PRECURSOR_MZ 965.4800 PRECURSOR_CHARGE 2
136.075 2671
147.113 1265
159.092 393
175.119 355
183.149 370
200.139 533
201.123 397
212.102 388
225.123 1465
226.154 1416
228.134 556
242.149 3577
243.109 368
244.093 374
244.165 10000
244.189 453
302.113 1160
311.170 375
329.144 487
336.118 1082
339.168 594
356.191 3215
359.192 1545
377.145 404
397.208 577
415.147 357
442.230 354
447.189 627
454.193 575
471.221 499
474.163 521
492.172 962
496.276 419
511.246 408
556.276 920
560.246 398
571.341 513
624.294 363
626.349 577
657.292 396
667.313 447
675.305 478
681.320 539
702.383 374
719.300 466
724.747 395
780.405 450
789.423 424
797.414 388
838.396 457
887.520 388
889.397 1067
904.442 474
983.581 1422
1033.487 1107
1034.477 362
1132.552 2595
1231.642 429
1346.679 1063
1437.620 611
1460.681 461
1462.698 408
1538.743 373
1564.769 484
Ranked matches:
1. IQNLDNVVEDSMLVDPK via the M+1 peak, 90%
Modified residues: none; Chemical formula: C82H137N21O30S; Monoisotopic mass: 1927.9561 Da; Intensity explained: 58%; Cleavages seen: 12 of 16; Measured neutral mass: 1928.945 Da (M+1 peak)
Ions assigned: 147.113 -> y1; 200.139 -> internal NL-CO; 225.123 -> b2-NH3; 226.154 -> y2-H2O; 228.134 -> internal NL; 242.149 -> b2; 243.109 -> internal QN; 244.165 -> y2; 329.144 -> internal DNV; 339.168 -> b3-NH3; 356.191 -> b3; 359.192 -> y3; 442.230 -> internal LDNV; 447.189 -> internal DSML; 471.221 -> internal QNLD; 571.341 -> y5; 681.320 -> b6-NH3; 702.383 -> y6; 789.423 -> y7; 797.414 -> b7; 904.442 -> y8; 1033.487 -> y9; 1132.552 -> y10; 1460.681 -> y13

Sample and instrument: Material from Homo sapiens was analysed. Recorded for this sample: material: colon mucosa biopsy (sigmoid); clinical group: ulcerative colitis (non-inflamed tissue); method: nanoLC C18, Q Exactive Plus, positive DDA, label-free. Fragmentation by HCD.